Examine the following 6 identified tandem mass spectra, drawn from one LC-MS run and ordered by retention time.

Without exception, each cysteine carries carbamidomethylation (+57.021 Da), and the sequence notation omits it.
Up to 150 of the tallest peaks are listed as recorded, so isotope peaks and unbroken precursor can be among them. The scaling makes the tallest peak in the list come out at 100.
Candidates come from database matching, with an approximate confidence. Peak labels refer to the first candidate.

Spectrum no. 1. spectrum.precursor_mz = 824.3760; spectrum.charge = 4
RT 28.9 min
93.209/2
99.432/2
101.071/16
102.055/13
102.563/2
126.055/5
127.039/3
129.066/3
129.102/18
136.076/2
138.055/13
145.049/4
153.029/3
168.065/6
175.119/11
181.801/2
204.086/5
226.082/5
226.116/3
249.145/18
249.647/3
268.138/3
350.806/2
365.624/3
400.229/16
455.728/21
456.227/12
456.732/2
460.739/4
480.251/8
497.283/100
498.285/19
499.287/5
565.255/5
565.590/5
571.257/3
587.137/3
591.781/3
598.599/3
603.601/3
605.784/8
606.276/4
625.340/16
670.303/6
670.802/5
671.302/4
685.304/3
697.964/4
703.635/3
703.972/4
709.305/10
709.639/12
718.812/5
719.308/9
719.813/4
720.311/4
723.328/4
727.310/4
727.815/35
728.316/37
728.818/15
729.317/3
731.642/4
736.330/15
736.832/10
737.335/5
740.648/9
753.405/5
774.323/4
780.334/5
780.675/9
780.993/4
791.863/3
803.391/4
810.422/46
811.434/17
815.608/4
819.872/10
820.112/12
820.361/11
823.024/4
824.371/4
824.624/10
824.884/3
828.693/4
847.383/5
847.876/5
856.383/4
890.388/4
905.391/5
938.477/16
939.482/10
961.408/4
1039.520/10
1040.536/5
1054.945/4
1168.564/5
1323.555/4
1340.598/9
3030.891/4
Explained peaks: 175.119 = y(1) +R, 400.229 = y(3) +PQ, 497.283 = y(4) +P, 249.145 = y(4)²⁺, 625.340 = y(5) +Q, 753.405 = y(6) +Q, 810.422 = y(7) +G, 938.477 = y(8) +Q, 1039.520 = y(9) +T, 1168.564 = y(10) +E, 455.728 = b(7)²⁺, 605.784 = b(10)²⁺ +GNE, 670.303 = b(11)²⁺ +E, 727.815 = b(12)²⁺ +D, 791.863 = b(13)²⁺ +K, 856.383 = b(14)²⁺ +E, 571.257 = b(14)³⁺, 709.305 = b(18)³⁺, 828.693 = b(21)³⁺ +ETQ, 890.388 = b(23)³⁺ +GQ, 480.251 = y(4)-NH3, 268.138 = b(2)-NH3, 718.812 = b(12)-H2O²⁺, 719.308 = b(12)-NH3²⁺, 847.383 = b(14)-H2O²⁺, 1054.945 = b(18)-NH3²⁺, 101.071 = a(1), 819.872 = precursor-NH3⁴⁺, 226.116 = int(QP), 102.055 = imm E, 249.647 = y(4)²⁺+i, 456.227 = b(7)²⁺+i, 456.732 = b(7)²⁺+2i, 498.285 = y(4)+i, 499.287 = y(4)+2i, 670.802 = b(11)²⁺+i, 671.302 = b(11)²⁺+2i, 709.639 = b(18)³⁺+i, 719.813 = b(12)-NH3²⁺+i, 720.311 = b(12)-NH3²⁺+2i, 728.316 = b(12)²⁺+i, 728.818 = b(12)²⁺+2i, 729.317 = b(12)²⁺+3i, 939.482 = y(8)+i
Assignment: QRQPREDGNEEDKENQGDETQGQQPPQR isolated at M+1 (0.85) / another sequence or form (0.15)

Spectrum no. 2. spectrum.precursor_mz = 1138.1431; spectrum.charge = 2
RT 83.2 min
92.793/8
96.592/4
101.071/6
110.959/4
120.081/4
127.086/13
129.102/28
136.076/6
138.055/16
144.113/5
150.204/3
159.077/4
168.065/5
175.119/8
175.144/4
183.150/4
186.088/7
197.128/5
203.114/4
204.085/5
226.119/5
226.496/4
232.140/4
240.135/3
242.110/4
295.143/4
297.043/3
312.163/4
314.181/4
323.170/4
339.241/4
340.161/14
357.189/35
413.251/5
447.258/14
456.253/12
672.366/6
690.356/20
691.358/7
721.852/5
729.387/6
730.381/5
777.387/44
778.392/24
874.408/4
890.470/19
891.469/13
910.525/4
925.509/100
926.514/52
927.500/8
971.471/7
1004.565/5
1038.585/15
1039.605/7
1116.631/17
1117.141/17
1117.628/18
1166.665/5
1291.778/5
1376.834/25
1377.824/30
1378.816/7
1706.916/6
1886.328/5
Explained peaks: 175.119 = y(1) +R, 232.140 = y(2) +G, 672.366 = y(6), 729.387 = y(7) +G, 925.509 = y(9) +PV, 1038.585 = y(10) +I, 1376.834 = y(13) +PIK, 1706.916 = y(17), 910.525 = y(18)²⁺ +L, 357.189 = b(3) +(carb)-GQK, 456.253 = b(4) +V, 340.161 = b(3)-NH3, 226.119 = int(GAP), 339.241 = int(PIK), 101.071 = imm Q, 926.514 = y(9)+i
Assignment: (carb)-GQKVLDSGAPIKIPVGPETLGR (0.85) / another sequence or form (0.15)

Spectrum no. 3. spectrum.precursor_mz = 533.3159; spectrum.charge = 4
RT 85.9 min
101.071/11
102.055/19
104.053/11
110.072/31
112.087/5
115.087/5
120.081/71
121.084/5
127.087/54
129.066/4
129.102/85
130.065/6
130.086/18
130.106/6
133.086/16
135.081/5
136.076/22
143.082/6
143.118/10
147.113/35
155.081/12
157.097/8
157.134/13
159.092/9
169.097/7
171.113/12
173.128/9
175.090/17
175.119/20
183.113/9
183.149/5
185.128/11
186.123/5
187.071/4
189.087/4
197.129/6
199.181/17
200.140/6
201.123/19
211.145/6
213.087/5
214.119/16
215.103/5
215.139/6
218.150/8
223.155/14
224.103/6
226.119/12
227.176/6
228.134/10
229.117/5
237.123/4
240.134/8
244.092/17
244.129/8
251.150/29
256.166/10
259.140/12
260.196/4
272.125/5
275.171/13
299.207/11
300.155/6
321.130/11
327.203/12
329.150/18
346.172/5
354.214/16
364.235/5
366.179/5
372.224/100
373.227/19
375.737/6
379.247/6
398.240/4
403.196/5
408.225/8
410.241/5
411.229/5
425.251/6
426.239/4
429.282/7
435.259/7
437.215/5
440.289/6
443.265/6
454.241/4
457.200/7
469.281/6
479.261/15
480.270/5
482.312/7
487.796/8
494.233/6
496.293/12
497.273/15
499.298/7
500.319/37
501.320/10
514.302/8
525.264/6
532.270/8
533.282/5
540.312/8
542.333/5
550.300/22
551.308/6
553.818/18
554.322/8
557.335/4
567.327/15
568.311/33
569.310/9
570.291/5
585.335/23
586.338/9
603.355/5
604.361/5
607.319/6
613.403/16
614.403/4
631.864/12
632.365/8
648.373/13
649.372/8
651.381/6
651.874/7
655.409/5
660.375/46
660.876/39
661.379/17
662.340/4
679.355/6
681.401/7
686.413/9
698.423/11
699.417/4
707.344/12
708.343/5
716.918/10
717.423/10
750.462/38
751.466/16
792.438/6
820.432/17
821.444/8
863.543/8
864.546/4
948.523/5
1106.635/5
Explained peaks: 147.113 = y(1) +K, 218.150 = y(2) +A, 275.171 = y(3) +G, 500.319 = y(5) +KP, 613.403 = y(6) +I, 750.462 = y(7) +H, 375.737 = y(7)²⁺, 863.543 = y(8) +I, 1106.635 = y(10) +DQ, 553.818 = y(10)²⁺, 603.355 = y(11)²⁺ +V, 631.864 = y(12)²⁺ +G, 660.375 = y(13)²⁺ +G, 716.918 = y(14)²⁺ +L, 259.140 = b(2) +(carb)-SK, 372.224 = b(3) +L, 443.265 = b(4) +A, 514.302 = b(5) +A, 585.335 = b(6) +A, 698.423 = b(7) +I, 129.102 = y(1)-H2O, 130.086 = y(1)-NH3, 200.140 = y(2)-H2O, 201.123 = y(2)-NH3, 487.796 = y(9)-NH3²⁺, 354.214 = b(3)-H2O, 425.251 = b(4)-H2O, 426.239 = b(4)-NH3, 496.293 = b(5)-H2O, 497.273 = b(5)-NH3, 567.327 = b(6)-H2O, 568.311 = b(6)-NH3, 115.087 = int(AA-CO), 127.087 = int(PG-CO), 129.066 = int(GA), 143.082 = int(AA), 143.118 = int(LG-CO), 155.081 = int(PG), 157.097 = int(GV), 157.134 = int(LA-CO), 171.113 = int(LG), 185.128 = int(LA), 199.181 = int(IL-CO), 214.119 = int(AAA), 215.103 = int(VD), 223.155 = int(IH-CO), 226.119 = int(PGA), 227.176 = int(IL), 228.134 = int(LGG), 244.092 = int(DQ), 251.150 = int(IH), 256.166 = int(LAA), 272.125 = int(GVD), 327.203 = int(LAAA), 364.235 = int(IHI), 379.247 = int(HIK), 494.233 = int(DQIH), 101.071 = imm Q, 110.072 = imm H, 130.106 = y(1)-H2O+i, 373.227 = b(3)+i, 501.320 = y(5)+i, 554.322 = y(10)²⁺+i, 569.310 = b(6)-NH3+i, 586.338 = b(6)+i, 614.403 = y(6)+i, 632.365 = y(12)²⁺+i, 660.876 = y(13)²⁺+i, 661.379 = y(13)²⁺+2i, 717.423 = y(14)²⁺+i, 751.466 = y(7)+i, 864.546 = y(8)+i
Assignment: (carb)-SKLAAAILGGVDQIHIKPGAK (0.99)

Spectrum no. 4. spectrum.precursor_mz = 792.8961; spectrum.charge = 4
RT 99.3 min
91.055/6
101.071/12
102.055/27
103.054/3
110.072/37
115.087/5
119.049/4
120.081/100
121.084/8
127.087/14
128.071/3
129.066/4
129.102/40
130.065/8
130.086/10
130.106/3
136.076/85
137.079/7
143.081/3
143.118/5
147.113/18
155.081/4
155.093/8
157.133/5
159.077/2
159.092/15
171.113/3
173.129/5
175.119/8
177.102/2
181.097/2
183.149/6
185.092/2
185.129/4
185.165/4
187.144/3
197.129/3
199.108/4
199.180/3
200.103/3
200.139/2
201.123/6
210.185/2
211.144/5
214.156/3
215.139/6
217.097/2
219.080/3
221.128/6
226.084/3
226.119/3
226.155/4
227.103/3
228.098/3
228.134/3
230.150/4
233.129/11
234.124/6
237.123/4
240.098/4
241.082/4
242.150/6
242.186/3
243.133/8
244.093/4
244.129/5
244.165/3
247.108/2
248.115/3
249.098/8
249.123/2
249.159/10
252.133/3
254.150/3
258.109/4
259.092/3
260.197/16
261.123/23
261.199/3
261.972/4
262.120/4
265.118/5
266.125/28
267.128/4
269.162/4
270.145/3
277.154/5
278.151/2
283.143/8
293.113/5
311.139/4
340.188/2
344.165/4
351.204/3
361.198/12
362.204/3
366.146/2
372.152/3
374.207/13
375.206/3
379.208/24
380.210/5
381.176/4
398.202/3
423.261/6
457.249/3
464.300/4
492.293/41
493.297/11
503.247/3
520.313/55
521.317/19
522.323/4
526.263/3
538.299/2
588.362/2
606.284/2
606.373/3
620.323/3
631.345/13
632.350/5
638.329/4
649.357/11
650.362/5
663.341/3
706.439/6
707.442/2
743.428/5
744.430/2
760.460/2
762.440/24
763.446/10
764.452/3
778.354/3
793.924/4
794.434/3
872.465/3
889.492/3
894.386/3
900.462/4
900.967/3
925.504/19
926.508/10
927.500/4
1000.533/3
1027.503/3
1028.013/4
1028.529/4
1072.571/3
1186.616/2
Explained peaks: 147.113 = y(1) +K, 260.197 = y(2) +L, 423.261 = y(3) +Y, 520.313 = y(4) +P, 649.357 = y(5) +E, 762.440 = y(6) +L, 925.504 = y(7) +Y, 1072.571 = y(8) +F, 1186.616 = y(9) +N, 266.125 = b(2) +HQ, 379.208 = b(3) +I, 492.293 = b(4) +L, 889.492 = b(7) +PK(carb)E, 129.102 = y(1)-H2O, 130.086 = y(1)-NH3, 242.186 = y(2)-H2O, 631.345 = y(5)-H2O, 248.115 = b(2)-H2O, 249.098 = b(2)-NH3, 361.198 = b(3)-H2O, 872.465 = b(7)-NH3, 464.300 = a(4), 183.149 = int(LP-CO), 199.108 = int(EP-CO), 211.144 = int(LP), 214.156 = int(QI-CO), 215.139 = int(LE-CO), 226.084 = int(EN-H2O), 227.103 = int(EP), 230.150 = int(TK), 233.129 = int(PY-CO), 234.124 = int(NF-CO), 240.098 = int(EQ-H2O), 241.082 = int(EE-H2O), 242.150 = int(QI), 243.133 = int(LE), 244.093 = int(EN), 249.159 = int(YL-CO), 258.109 = int(EQ), 259.092 = int(EE), 261.123 = int(PY), 262.120 = int(NF), 265.118 = int(YE-CO), 269.162 = int(PK(carb)), 277.154 = int(YL), 283.143 = int(FY-CO), 293.113 = int(YE), 311.139 = int(FY), 340.188 = int(LEP), 374.207 = int(PYL), 398.202 = int(PK(carb)E), 503.247 = int(YLEP), 526.263 = int(PK(carb)EQ), 101.071 = imm Q, 102.055 = imm E, 110.072 = imm H, 120.081 = imm F, 136.076 = imm Y, 159.092 = imm W, 121.084 = imm F+i, 130.106 = y(1)-H2O+i, 137.079 = imm Y+i, 261.199 = y(2)+i, 267.128 = b(2)+i, 362.204 = b(3)-H2O+i, 375.206 = int(PYL)+i, 380.210 = b(3)+i, 493.297 = b(4)+i, 521.317 = y(4)+i, 522.323 = y(4)+2i, 632.350 = y(5)-H2O+i, 650.362 = y(5)+i, 763.446 = y(6)+i, 764.452 = y(6)+2i, 926.508 = y(7)+i
Assignment: HQILPK(carb)EQWTKYEEENFYLEPYLK (0.98)

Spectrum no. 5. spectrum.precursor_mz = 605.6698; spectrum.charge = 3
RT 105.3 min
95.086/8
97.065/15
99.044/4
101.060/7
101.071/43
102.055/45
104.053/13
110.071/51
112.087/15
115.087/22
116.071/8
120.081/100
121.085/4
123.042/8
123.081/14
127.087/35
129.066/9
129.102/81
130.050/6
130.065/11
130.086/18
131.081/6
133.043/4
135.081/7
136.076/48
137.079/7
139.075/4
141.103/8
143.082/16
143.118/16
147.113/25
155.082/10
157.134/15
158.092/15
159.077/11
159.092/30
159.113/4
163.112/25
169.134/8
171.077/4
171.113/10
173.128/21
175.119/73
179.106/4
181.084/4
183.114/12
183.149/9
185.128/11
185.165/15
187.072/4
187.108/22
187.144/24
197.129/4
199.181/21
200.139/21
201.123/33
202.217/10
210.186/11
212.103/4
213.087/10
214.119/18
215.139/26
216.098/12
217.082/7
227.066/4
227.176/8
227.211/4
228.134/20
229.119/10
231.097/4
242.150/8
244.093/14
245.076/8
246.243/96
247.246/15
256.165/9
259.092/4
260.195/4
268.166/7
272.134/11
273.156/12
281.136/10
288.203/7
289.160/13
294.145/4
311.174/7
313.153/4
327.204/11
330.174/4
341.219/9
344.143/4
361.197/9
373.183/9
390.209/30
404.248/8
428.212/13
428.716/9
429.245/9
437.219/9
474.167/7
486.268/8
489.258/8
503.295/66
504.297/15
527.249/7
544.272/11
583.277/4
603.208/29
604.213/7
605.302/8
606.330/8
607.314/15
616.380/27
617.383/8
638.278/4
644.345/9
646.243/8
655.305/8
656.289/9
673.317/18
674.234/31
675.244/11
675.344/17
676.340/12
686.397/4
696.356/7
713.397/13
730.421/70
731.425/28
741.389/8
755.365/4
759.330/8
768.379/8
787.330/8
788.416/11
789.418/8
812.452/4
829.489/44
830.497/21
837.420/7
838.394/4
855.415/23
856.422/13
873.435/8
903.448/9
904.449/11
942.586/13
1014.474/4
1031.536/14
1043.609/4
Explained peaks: 175.119 = y(1) +R, 289.160 = y(2) +N, 390.209 = y(3) +T, 503.295 = y(4) +L, 616.380 = y(5) +I, 730.421 = y(6) +N, 829.489 = y(7) +V, 1043.609 = y(9) +TI, 273.156 = b(2) +(carb)-TK, 330.174 = b(3) +G, 429.245 = b(4) +V, 544.272 = b(5) +D, 673.317 = b(6) +E, 873.435 = b(8) +VT, 437.219 = b(8)²⁺, 713.397 = b(13)²⁺, 158.092 = y(1)-NH3, 272.134 = y(2)-NH3, 373.183 = y(3)-NH3, 486.268 = y(4)-NH3, 313.153 = b(3)-NH3, 527.249 = b(5)-NH3, 655.305 = b(6)-H2O, 656.289 = b(6)-NH3, 755.365 = b(7)-NH3, 855.415 = b(8)-H2O, 428.212 = b(8)-H2O²⁺, 327.204 = int(IVN), 341.219 = int(NIL), 344.143 = int(VDE), 102.055 = imm E, 112.087 = imm R-NH3, 428.716 = b(8)-H2O²⁺+i, 504.297 = y(4)+i, 617.383 = y(5)+i, 731.425 = y(6)+i, 830.497 = y(7)+i, 856.422 = b(8)-H2O+i
Assignment: (carb)-TKGVDEVTIVNILTNR (0.99)

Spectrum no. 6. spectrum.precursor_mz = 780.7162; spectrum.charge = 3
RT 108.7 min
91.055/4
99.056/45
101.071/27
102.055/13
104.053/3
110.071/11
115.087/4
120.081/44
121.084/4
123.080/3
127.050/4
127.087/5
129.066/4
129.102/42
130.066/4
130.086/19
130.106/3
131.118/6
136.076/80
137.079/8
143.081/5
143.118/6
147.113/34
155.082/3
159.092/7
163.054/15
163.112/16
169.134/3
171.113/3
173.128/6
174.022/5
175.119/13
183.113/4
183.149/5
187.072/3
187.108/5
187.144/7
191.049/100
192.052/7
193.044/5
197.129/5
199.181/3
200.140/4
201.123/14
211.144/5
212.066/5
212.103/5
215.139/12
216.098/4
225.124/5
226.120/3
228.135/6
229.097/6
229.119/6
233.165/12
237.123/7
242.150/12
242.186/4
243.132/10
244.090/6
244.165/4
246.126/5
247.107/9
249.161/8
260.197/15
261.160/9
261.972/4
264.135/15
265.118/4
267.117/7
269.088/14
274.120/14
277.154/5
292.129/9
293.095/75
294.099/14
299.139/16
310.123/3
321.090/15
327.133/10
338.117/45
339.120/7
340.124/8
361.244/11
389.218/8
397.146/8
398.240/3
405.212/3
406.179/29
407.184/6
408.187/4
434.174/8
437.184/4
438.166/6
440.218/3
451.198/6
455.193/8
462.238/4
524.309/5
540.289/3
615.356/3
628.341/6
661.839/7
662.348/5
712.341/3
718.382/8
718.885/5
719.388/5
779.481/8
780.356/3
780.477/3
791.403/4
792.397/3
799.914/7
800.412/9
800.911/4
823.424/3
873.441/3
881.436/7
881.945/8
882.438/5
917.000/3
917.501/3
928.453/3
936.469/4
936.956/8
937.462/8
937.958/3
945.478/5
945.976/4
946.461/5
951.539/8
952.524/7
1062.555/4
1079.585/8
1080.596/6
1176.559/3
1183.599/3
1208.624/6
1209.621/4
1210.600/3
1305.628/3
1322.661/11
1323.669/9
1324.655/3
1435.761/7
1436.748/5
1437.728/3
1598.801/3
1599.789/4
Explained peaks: 147.113 = y(1) +K, 260.197 = y(2) +L, 361.244 = y(3) +T, 524.309 = y(4) +Y, 1079.585 = y(9), 1208.624 = y(10) +E, 1322.661 = y(11) +N, 661.839 = y(11)²⁺, 1435.761 = y(12) +L, 718.382 = y(12)²⁺, 799.914 = y(13)²⁺ +Y, 881.436 = y(14)²⁺ +Y, 945.478 = y(15)²⁺ +Q, 191.049 = b(1) +(carb)-M(ox), 338.117 = b(2) +F, 451.198 = b(3) +L, 129.102 = y(1)-H2O, 130.086 = y(1)-NH3, 242.186 = y(2)-H2O, 1062.555 = y(9)-NH3, 791.403 = y(13)-NH3²⁺, 936.469 = y(15)-H2O²⁺, 936.956 = y(15)-NH3²⁺, 274.120 = b(2)-CH4SO, 163.054 = a(1), 310.123 = a(2), 389.218 = int(FLQ), 405.212 = int(LQY), 440.218 = int(YYL), 455.193 = int(QYY), 101.071 = imm Q, 102.055 = imm E, 104.053 = imm M, 120.081 = imm F, 136.076 = imm Y, 121.084 = imm F+i, 130.106 = y(1)-H2O+i, 137.079 = imm Y+i, 192.052 = b(1)+i, 339.120 = b(2)+i, 718.885 = y(12)²⁺+i, 719.388 = y(12)²⁺+2i, 800.412 = y(13)²⁺+i, 800.911 = y(13)²⁺+2i, 881.945 = y(14)²⁺+i, 937.462 = y(15)-NH3²⁺+i, 937.958 = y(15)-NH3²⁺+2i, 945.976 = y(15)²⁺+i, 1080.596 = y(9)+i, 1209.621 = y(10)+i, 1323.669 = y(11)+i
Assignment: (carb)-M(ox)FLQYYLNEQGDRVYTLK (0.99)

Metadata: organism=Homo sapiens. The study compares the proteins secreted by human tracheal/bronchial epithelial cells (hBEC) and small airway epithelial cells (hSAEC), with and without RSV infection. It profiles both culture supernatants and isolated exosomes. A workflow set up in telomerase-immortalized cells was then applied to three independently derived primary cultures. Digestion of the proteins employed trypsin. The method of fragmentation was HCD.